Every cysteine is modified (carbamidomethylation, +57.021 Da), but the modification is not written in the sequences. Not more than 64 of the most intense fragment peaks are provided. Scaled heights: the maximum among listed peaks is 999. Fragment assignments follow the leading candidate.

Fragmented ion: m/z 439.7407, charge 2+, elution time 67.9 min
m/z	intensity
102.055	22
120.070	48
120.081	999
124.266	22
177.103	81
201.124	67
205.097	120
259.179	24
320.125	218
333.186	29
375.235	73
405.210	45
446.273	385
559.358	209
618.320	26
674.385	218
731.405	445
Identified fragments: 120.081 -> Imm-F | 446.273 -> y(3) | 674.385 -> y(5) | 320.125 -> b(3) | 559.358 -> y(4) | 205.097 -> b(2) | 177.103 -> a(2)
Likeliest peptide: GFDIWIK, probability 75%
Precursor neutral mass: 877.467 Da

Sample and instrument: Organisms in this study: Ramazzottius varieornatus and Hypsibius exemplaris. Sample conditions: material: storage cells; treatment: starved 48 h. Proteins were digested with trypsin. Instrument and fragmentation method: Orbitrap Exploris 480, HCD.